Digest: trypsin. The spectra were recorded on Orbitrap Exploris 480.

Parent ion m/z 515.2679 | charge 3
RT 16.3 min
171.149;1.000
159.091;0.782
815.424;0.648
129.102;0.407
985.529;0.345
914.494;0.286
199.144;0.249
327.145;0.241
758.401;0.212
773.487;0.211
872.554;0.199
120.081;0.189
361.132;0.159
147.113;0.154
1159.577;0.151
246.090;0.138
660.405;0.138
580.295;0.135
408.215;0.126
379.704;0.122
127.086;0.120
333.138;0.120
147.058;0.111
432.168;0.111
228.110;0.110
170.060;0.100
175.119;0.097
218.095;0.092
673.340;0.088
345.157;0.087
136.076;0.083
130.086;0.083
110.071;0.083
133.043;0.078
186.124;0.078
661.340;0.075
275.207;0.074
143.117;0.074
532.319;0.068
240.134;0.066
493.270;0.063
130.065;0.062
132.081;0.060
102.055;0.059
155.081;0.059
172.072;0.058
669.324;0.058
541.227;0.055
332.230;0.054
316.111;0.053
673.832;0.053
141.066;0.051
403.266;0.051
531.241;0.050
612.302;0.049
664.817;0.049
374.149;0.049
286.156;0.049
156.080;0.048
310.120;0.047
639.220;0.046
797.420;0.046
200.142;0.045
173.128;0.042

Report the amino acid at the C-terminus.
Lysine (K).

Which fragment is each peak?
y1 147.113, y2 275.207, y3 403.266, y6 758.401, y6 2+ 379.704, y7 815.424, y7 2+ 408.215, y8 914.494, y9 985.529, y9 2+ 493.270, y10 1159.577, y10 2+ 580.295, b2 199.144, y1-H2O 129.102, y1-NH3 130.086, y7-H2O 797.420, y11-NH3 2+ 664.817, b5-H2O 612.302, a2 171.149, int(GP-CO) 127.086, int(GP) 155.081, int(C[Propionamide]A-CO) 218.095, int(C[Propionamide]A) 246.090, int(VW) 286.156, int(WC[Propionamide]-CO) 333.138, int(C[Propionamide]AV) 345.157, int(WC[Propionamide]) 361.132, int(WC[Propionamide]A) 432.168, int(VWC[Propionamide]A) 531.241, imm(E) 102.055, imm(W) 159.091

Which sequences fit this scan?
  VVWC[Propionamide]AVGPEEQKK | good, 90%

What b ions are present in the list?
b2.

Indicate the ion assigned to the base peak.
m/z 171.149 corresponds to a2, i.e. the first 2 residues (VV), charge 1+, minus CO.

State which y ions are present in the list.
y1, y2, y3, y6, y7, y8, y9 and y10.

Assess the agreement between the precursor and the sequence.
By calculation the m/z is 515.2694, which means an error of -3.0 ppm.